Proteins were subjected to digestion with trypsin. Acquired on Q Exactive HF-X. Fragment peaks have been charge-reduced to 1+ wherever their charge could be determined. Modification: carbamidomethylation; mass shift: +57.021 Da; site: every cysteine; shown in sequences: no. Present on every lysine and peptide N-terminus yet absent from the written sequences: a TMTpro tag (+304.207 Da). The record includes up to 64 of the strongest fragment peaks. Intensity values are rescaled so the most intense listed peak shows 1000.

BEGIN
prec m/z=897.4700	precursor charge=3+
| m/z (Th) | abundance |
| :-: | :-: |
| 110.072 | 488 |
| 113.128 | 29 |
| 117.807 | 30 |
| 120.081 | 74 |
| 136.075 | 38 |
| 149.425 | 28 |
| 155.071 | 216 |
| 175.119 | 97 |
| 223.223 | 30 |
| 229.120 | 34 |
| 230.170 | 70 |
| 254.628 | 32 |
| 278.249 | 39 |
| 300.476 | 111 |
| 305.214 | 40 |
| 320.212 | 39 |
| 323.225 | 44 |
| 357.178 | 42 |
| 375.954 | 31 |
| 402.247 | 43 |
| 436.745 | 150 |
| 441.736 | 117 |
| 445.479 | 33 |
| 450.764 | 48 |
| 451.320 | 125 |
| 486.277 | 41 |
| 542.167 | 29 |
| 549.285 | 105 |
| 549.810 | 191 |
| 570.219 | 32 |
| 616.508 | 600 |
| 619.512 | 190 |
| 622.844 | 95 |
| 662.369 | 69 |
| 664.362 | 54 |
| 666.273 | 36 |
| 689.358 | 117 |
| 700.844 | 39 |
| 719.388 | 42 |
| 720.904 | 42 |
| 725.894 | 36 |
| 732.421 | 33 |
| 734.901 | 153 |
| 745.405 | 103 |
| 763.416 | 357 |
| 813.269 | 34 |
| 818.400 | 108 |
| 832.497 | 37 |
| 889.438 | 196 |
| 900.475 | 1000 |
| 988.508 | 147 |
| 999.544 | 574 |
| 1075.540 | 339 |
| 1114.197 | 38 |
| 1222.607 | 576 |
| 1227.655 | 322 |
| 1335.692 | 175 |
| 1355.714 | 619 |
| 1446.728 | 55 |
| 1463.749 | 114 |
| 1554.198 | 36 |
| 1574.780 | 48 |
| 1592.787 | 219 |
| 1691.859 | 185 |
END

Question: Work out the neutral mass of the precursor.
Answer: The neutral mass is 2689.388 Da, from (m/z − 1.00728) × 3.

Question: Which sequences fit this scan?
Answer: EDLTHVVEQLFSVAETGEVGAR
Reliability: 0.99

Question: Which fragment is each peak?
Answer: immonium H at 110.072, immonium F at 120.081, y1 at 175.119, DL internal at 229.120, cleaved tag at 305.214, VEQ internal at 357.178, y4 at 402.247, b5-18^2 at 441.736, b2 at 549.285, b7^2 at 549.810, b3 at 662.369, y7 at 689.358, b10-18^2 at 725.894, b10^2 at 734.901, b4-18 at 745.405, b4 at 763.416, y8 at 818.400, y9 at 889.438, b5 at 900.475, y10 at 988.508, b6 at 999.544, y11 at 1075.540, y12 at 1222.607, b8 at 1227.655, y13 at 1335.692, b9 at 1355.714, y14-17 at 1446.728, y14 at 1463.749, y15-18 at 1574.780, y15 at 1592.787, y16 at 1691.859